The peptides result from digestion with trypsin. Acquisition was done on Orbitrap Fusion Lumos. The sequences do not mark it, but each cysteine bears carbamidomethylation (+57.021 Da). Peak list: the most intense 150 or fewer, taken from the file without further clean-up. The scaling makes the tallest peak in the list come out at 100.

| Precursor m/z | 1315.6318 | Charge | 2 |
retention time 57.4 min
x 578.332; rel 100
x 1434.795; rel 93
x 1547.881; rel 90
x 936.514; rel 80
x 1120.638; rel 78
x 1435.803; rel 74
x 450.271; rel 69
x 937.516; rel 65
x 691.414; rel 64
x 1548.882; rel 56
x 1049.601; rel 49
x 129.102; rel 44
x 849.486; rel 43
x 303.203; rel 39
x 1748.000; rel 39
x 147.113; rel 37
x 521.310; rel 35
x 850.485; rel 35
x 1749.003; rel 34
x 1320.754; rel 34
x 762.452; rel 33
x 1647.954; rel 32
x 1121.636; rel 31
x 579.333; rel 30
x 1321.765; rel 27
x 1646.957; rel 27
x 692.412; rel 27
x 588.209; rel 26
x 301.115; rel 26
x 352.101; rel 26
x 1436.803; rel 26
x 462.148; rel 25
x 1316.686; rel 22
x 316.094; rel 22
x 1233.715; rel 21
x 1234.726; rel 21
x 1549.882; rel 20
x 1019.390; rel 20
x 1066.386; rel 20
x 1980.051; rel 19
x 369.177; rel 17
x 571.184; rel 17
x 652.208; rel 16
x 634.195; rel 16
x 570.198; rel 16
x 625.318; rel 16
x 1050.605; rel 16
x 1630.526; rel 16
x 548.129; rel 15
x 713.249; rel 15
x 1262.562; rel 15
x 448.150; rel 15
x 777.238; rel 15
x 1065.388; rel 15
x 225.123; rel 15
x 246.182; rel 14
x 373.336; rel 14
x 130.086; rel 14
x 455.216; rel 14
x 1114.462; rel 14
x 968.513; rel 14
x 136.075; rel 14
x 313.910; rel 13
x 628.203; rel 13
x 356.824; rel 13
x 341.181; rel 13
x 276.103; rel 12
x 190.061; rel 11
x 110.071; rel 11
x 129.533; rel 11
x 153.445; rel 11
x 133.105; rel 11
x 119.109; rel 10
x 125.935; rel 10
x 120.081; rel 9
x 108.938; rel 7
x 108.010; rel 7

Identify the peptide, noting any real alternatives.
GDQM[Oxidation]GM[Oxidation]CATVINSLALSSALGAFGVK
ID confidence: 99%

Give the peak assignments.
578.332 (y6); 1434.795 (y15); 1547.881 (y16); 936.514 (y10); 1120.638 (y12); 1435.803 (y15 M+1); 450.271 (y4); 937.516 (y10 M+1); 691.414 (y7); 1548.882 (y16 M+1); 1049.601 (y11); 129.102 (y1-H2O); 849.486 (y9); 303.203 (y3); 1748.000 (y18); 147.113 (y1); 521.310 (y5); 850.485 (y9 M+1); 1749.003 (y18 M+1); 1320.754 (y14); 762.452 (y8); 1647.954 (y17 M+1); 1121.636 (y12 M+1); 579.333 (y6 M+1); 1321.765 (y14 M+1); 1646.957 (y17); 692.412 (y7 M+1); 588.209 (b6-CH4SO); 301.115 (b3); 352.101 (internal-M[Oxidation]GM[Oxidation]); 1436.803 (y15 M+2); 1233.715 (y13); 1234.726 (y13 M+1); 1549.882 (y16 M+2); 1019.390 (b10-CH4SO); 652.208 (b6); 634.195 (b6-H2O); 1050.605 (y11 M+1); 448.150 (b4); 1065.388 (b10-H2O); 246.182 (y2); 130.086 (y1-NH3); 276.103 (internal-QM[Oxidation]); 120.081 (imm(F))

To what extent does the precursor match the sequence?
Calculated m/z: 1315.6348; error: -2.3 ppm.

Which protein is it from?
Uridylate kinase (pyrH, A0A2A6EDY8), residues 71 to 96.